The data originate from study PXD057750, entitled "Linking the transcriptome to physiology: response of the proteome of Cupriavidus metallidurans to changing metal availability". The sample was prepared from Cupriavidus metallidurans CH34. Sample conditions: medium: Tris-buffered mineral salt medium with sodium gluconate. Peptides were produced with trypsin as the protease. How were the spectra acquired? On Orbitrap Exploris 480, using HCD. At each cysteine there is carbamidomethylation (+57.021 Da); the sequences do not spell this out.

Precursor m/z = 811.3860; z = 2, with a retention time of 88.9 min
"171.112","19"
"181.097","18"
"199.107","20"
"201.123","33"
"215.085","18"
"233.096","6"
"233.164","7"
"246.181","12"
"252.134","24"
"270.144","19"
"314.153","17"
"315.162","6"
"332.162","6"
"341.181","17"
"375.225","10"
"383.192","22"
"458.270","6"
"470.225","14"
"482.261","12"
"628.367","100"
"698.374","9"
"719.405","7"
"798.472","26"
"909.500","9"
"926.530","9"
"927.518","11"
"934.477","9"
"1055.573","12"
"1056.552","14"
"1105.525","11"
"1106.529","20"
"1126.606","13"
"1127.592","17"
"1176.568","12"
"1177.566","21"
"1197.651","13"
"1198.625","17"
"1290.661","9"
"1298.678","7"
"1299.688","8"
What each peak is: 233.164: a2
First choice: IFLGNAADVDMDGAGR, weak
Neutral mass: 1620.757 Da
Probably mixed in: MTVIAGDAFGAESPVR (2+), giving 233.096: b2 | 332.162: b3 | 458.270: y4 | 1105.525: y11 | 1176.568: y12